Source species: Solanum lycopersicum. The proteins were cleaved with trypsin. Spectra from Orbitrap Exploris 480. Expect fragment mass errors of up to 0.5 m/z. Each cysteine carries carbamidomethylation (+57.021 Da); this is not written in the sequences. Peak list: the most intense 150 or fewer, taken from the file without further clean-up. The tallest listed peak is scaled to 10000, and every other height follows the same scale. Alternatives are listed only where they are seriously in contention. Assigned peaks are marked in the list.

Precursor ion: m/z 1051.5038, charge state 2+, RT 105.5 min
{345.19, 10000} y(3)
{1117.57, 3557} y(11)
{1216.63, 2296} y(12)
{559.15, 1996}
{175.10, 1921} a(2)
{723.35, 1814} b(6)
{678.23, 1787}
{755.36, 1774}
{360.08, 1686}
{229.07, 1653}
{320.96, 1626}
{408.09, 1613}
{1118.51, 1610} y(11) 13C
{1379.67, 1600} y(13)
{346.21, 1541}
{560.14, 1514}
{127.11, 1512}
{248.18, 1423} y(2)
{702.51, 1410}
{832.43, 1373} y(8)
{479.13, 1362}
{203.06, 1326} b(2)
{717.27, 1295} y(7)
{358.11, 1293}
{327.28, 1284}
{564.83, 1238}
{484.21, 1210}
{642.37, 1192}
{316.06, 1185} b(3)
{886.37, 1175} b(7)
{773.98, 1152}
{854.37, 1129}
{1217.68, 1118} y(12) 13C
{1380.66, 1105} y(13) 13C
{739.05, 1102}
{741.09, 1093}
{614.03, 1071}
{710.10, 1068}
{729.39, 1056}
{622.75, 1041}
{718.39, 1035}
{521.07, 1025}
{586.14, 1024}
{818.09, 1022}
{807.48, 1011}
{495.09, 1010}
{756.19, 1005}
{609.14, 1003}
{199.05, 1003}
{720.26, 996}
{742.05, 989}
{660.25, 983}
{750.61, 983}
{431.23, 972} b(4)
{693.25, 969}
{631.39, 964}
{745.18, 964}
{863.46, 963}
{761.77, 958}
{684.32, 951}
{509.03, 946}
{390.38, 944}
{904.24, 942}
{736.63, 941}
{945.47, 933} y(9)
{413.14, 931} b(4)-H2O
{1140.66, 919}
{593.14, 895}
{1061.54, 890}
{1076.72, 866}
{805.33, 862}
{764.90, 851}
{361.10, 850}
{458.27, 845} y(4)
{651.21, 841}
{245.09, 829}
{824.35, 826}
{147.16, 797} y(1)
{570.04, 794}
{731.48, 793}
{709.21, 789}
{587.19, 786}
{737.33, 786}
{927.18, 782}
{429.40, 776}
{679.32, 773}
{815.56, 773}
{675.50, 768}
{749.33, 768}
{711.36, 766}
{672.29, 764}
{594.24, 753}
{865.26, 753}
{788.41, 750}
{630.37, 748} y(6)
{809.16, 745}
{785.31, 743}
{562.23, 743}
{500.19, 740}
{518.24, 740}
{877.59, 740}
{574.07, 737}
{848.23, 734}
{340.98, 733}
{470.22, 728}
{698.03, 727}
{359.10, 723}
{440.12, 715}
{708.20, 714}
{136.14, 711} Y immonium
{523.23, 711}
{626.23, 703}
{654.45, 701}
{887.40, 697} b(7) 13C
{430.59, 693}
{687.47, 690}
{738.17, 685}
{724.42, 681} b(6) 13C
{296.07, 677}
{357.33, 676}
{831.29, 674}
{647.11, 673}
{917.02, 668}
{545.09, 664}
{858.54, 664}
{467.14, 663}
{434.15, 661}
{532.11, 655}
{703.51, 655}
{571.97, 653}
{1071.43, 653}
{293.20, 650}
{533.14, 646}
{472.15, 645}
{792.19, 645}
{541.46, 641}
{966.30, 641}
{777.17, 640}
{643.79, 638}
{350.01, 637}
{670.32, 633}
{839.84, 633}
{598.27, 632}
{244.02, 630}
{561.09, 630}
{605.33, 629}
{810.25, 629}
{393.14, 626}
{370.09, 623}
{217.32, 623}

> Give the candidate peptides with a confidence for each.
AMLDEYYVGDIDSATIPTK
Estimated probability: 0.99

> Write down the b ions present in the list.
b2, b3, b4, b6 and b7.

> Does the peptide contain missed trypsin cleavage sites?
Count: 0.

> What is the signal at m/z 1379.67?
The signal at m/z 1379.67 is annotated y(13): the last 13 residues (YVGDIDSATIPTK), charge 1+.